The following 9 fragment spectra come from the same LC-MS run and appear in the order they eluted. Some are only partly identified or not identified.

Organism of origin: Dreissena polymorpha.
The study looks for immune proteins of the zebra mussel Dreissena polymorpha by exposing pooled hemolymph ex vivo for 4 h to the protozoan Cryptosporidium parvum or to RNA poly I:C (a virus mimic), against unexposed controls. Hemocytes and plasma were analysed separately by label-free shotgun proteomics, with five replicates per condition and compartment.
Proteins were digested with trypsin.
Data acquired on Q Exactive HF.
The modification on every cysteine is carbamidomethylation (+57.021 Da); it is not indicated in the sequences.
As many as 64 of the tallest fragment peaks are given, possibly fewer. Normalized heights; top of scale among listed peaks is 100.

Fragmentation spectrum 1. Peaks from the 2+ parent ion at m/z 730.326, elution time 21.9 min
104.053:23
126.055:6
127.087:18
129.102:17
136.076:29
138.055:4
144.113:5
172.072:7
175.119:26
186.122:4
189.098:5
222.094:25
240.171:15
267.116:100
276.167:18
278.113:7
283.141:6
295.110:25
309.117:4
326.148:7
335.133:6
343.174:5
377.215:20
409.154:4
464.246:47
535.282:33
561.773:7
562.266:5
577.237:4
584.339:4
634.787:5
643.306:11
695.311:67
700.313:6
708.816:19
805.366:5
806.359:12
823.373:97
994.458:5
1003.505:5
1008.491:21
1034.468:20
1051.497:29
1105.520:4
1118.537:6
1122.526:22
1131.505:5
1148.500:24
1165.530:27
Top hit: MYNGK[+43.0058]QCASTTR
Posterior probability: 90%
Calculated monoisotopic mass: 1458.6344 Da
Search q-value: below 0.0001
From protein: Cellulase (DPMN_050895, A0A9D4HNF6)
Residues: 29-40
Residues whose order the peaks leave open: M1-Y2, G4-K5
Fragment ions:
175.119: y1
276.167: y2
377.215: y3
464.246: y4
535.282: y5
695.311: y6
823.373: y7
1051.497: y9
1165.530: y10
295.110: b2
409.154: b3
805.366: y7-H2O
1034.468: y9-NH3
1148.500: y10-NH3
267.116: a2
172.072: int(NG)
278.113: int(YN)
335.133: int(YNG)
343.174: int(NGK[+43.0058])
104.053: imm. M
136.076: imm. Y

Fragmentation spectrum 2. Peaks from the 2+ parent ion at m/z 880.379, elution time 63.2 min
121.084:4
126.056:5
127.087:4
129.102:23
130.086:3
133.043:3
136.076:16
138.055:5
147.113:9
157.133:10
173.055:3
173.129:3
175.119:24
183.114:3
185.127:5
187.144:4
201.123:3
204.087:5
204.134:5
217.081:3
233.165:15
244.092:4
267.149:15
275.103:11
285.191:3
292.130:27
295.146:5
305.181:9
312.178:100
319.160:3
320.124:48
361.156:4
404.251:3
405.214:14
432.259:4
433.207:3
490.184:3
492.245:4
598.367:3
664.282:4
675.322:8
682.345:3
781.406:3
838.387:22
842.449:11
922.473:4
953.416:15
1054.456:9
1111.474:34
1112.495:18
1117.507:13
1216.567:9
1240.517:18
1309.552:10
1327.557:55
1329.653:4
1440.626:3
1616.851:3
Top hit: N[+0.9840]GFISEGTDYTFDHR
Posterior probability: 95%
Calculated monoisotopic mass: 1758.7485 Da
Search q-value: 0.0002
Residues whose order the peaks leave open: N1-G2, T11-D13
Fragment ions:
175.119: y1
312.178: y2
675.322: y5
838.387: y6
953.416: y7
1054.456: y8
1111.474: y9
1240.517: y10
1327.557: y11
664.282: y11++
1440.626: y12
173.055: b2
320.124: b3
433.207: b4
295.146: y2-NH3
1309.552: y11-H2O
292.130: a3
405.214: a4
173.129: int(IS-CO)
183.114: int(IS-H2O)
201.123: int(IS)
217.081: int(SE)
136.076: imm. Y

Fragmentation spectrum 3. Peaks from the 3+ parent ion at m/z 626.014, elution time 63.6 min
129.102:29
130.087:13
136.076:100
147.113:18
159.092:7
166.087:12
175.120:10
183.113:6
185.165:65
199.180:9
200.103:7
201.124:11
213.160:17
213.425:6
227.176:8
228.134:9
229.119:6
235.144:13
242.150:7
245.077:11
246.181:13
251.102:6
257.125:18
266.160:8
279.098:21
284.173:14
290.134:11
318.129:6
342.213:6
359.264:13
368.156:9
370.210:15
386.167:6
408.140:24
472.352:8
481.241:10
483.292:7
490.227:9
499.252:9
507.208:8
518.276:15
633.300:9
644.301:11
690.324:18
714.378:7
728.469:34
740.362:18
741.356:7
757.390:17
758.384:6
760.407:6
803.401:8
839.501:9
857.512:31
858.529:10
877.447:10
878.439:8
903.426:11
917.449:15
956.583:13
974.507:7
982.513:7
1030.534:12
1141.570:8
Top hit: DKDNK[+43.0058]LYVEGAQIIVK
Posterior probability: 55%
Runners-up: DK[+43.0058]DNKLYVEGAQIIVK [30%]; other [15%]
The peaks do not settle the modification site.
Fragment ions (top candidate):
147.113: y1
246.181: y2
359.264: y3
472.352: y4
728.469: y7
857.512: y8
956.583: y9
644.301: b5
757.390: b6
129.102: y1-H2O
130.087: y1-NH3
839.501: y8-H2O
740.362: b6-NH3
903.426: b7-NH3
257.125: int(GAQ)
370.210: int(GAQI)
386.167: int(EGAQ)
136.076: imm. Y

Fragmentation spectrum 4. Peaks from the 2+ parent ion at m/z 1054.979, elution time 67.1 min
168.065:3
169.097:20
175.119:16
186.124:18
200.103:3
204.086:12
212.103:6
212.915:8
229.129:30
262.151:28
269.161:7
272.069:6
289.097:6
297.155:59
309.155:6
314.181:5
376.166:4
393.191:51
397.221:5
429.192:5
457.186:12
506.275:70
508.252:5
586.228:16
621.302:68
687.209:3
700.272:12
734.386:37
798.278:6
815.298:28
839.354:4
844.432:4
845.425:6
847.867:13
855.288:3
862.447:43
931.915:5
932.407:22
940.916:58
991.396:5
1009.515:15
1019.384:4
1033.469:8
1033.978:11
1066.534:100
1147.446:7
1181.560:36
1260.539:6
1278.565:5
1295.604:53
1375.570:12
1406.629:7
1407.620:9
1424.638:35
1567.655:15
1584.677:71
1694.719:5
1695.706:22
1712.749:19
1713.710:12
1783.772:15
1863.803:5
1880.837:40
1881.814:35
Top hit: GK[+43.0058]PAQCENDGFQIDIMSR
Posterior probability: 85%
Runners-up: [+43.0058]-GKPAQCENDGFQIDIMSR [5%]
The peaks do not settle the modification site.
Calculated monoisotopic mass: 2107.9415 Da
From protein: Uncharacterized protein (DPMN_145644, A0A9D4J1D9)
Residues: 172-189
Residues whose order the peaks leave open: G1-K2
Fragment ions (top candidate):
175.119: y1
262.151: y2
393.191: y3
506.275: y4
621.302: y5
734.386: y6
862.447: y7
1009.515: y8
1066.534: y9
1181.560: y10
1295.604: y11
1424.638: y12
1584.677: y13
1712.749: y14
1783.772: y15
1880.837: y16
940.916: y16++
229.129: b2
397.221: b4
1375.570: b12
376.166: y3-NH3
844.432: y7-H2O
845.425: y7-NH3
1406.629: y12-H2O
1407.620: y12-NH3
1567.655: y13-NH3
1694.719: y14-H2O
1695.706: y14-NH3
847.867: y14-H2O++
1863.803: y16-NH3
931.915: y16-H2O++
932.407: y16-NH3++
212.103: b2-NH3
309.155: b3-NH3
508.252: b5-NH3
169.097: int(PA)
200.103: int(AQ)
269.161: int(K[+43.0058]P)
289.097: int(QC)
297.155: int(PAQ)
457.186: int(PAQC)
586.228: int(PAQCE)
700.272: int(PAQCEN)

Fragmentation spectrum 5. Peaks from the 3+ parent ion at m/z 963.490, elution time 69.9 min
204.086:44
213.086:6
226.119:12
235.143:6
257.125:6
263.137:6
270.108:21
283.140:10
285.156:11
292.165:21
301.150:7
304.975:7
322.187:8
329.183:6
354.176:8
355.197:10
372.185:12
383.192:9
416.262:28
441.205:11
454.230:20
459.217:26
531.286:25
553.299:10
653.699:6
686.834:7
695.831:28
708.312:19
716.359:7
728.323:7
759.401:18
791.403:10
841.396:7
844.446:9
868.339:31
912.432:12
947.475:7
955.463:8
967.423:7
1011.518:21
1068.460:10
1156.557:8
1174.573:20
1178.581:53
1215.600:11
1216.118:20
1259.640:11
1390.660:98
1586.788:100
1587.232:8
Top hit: DKGASPGDIAVYKPVPN[+0.9840]SQGFLDDLQR
Posterior probability: 98%
Calculated monoisotopic mass: 2887.4352 Da
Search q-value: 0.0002
From protein: Vitellogenin domain-containing protein (DPMN_192633, A0A9D4BFA6)
Residues: 102-128
Residues whose order the peaks leave open: D1-G3, P6-D8, P14-V15, P16-N17, S18-F21, L22-D23, L25-R27
Fragment ions:
416.262: y3
531.286: y4
759.401: y6
1178.581: y10
1390.660: y12
695.831: y12++
1586.788: y14
1215.600: y22++
301.150: b3
372.185: b4
459.217: b5
728.323: b8
841.396: b9
912.432: b10
1011.518: b11
1174.573: b12
686.834: y12-H2O++
226.119: b2-H2O
283.140: b3-H2O
354.176: b4-H2O
441.205: b5-H2O
1156.557: b12-H2O
213.086: int(PN[+0.9840])
235.143: int(VY-CO)
263.137: int(VY)
270.108: int(PGD)
292.165: int(YK)
383.192: int(PGDI)
454.230: int(PGDIA)
553.299: int(PGDIAV)

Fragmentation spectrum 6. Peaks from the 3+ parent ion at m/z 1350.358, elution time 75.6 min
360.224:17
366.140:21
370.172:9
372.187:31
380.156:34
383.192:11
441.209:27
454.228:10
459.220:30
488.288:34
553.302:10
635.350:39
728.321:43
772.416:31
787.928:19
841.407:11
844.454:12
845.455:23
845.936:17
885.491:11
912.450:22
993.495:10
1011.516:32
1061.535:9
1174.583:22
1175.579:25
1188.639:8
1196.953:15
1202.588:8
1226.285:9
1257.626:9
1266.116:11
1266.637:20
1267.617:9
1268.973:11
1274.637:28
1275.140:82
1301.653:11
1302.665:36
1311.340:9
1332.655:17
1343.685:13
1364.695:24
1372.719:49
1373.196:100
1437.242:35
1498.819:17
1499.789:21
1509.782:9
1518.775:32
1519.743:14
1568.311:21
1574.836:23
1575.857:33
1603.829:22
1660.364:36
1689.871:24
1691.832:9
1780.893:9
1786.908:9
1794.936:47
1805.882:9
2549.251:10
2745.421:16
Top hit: DKGASPGDIAVYKPVPN[+0.9840]SQGFLDDLQRYELHFQVNK at M+2
Posterior probability: 55%
Runners-up: DKGASPGDIAVYKPVPNSQ[+0.9840]GFLDDLQRYELHFQVNK at M+2 [35%]
From protein: Vitellogenin domain-containing protein (DPMN_192633, A0A9D4BFA6)
Residues: 102-137
Fragment ions (top candidate):
360.224: y3
488.288: y4
635.350: y5
772.416: y6
885.491: y7
1574.836: y12
787.928: y12++
1689.871: y13
845.455: y13++
1061.535: y17++
2549.251: y21
1275.140: y21++
1373.196: y23++
1437.242: y24++
1518.775: y25++
1568.311: y26++
1603.829: y27++
1660.364: y28++
1794.936: y31++
1311.340: y35+++
372.187: b4
459.220: b5
728.321: b8
841.407: b9
912.450: b10
1011.516: b11
1174.583: b12
1302.665: b13
1498.819: b15
1786.908: y14-H2O
1266.116: y21-H2O++
1364.695: y23-NH3++
1509.782: y25-H2O++
441.209: b5-H2O
993.495: b11-H2O
1780.893: b18-NH3
1343.685: precursor-H2O+++
383.192: int(PGDI)
454.228: int(PGDIA)
553.302: int(PGDIAV)
1175.579: b12 M+1

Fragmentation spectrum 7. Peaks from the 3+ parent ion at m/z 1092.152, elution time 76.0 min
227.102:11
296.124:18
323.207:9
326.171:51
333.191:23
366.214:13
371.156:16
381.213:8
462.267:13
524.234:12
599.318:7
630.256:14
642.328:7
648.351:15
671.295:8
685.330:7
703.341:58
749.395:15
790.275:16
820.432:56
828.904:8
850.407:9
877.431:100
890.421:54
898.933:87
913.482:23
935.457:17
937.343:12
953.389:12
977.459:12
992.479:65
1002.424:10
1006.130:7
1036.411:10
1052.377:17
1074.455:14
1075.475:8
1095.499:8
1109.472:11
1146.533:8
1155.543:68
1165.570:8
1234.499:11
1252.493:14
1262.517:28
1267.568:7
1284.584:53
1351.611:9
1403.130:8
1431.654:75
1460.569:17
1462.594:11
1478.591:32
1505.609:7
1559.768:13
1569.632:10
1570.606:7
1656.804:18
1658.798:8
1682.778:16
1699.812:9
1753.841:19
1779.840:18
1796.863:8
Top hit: ESPIDFCKDCPEPPK[+43.0058]FEYGDATWSSLR
Posterior probability: 40%
Runners-up: other [60%]
Fragment ions:
462.267: y4
648.351: y5
749.395: y6
820.432: y7
935.457: y8
992.479: y9
1155.543: y10
1284.584: y11
1431.654: y12
1699.812: y14
850.407: y14++
1796.863: y15
898.933: y15++
1252.493: b10
1478.591: b12
1267.568: y11-NH3
1682.778: y14-NH3
1779.840: y15-NH3
890.421: y15-NH3++
296.124: b3-H2O
524.234: b5-H2O
1074.455: b9-H2O
227.102: int(PE)
326.171: int(PID)
366.214: int(PPK[+43.0058])
642.328: int(PPK[+43.0058]FE)

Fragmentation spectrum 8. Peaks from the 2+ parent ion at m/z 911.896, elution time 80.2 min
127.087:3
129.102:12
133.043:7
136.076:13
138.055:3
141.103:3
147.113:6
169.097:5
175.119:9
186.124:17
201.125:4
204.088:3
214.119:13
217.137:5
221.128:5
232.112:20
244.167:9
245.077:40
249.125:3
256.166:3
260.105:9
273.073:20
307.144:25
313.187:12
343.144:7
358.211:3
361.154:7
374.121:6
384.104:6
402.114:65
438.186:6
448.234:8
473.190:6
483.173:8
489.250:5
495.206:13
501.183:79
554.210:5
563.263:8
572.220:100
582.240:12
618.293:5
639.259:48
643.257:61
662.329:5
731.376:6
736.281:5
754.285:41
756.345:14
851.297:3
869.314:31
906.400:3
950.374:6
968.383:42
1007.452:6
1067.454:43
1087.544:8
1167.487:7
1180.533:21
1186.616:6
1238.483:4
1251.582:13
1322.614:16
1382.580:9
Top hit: DDGDVAALVVDNGSGMCK
Posterior probability: 50%
Runners-up: other [50%]
Fragment ions:
147.113: y1
307.144: y2
438.186: y3
495.206: y4
582.240: y5
639.259: y6
129.102: y1-H2O
736.281: y7-NH3
851.297: y8-NH3
950.374: y9-NH3
133.043: imm. C(cam)

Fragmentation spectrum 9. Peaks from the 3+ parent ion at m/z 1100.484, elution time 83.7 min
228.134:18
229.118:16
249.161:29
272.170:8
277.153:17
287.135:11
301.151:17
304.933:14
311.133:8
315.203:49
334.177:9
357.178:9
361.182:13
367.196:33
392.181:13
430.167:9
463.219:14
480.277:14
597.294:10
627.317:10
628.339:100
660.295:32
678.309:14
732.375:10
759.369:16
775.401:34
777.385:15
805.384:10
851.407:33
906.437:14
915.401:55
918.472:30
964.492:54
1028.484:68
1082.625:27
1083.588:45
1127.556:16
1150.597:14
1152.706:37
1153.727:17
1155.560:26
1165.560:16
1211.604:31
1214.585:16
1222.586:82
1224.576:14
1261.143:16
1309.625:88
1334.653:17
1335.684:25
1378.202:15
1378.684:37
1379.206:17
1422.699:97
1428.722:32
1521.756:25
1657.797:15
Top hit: YLGEWGVICDDNWDSSDASVICQM[+15.9949]LGYK at M+2
Posterior probability: 85%
Runners-up: other [15%]
Calculated monoisotopic mass: 3296.4101 Da
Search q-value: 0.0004
From protein: SRCR domain-containing protein (DPMN_026702, A0A9D4LTW9)
Residues: 63-90
Residues whose order the peaks leave open: Y1-L2, W5-V7, C9-A18, C22-Q23, G26-K28
Fragment ions:
367.196: y3
480.277: y4
627.317: y5
915.401: y7
1028.484: y8
1127.556: y9
1214.585: y10
277.153: b2
334.177: b3
463.219: b4
805.384: b7
918.472: b8
851.407: y7-CH4SO
964.492: y8-CH4SO
249.161: a2
777.385: a7
430.167: int(GEWG)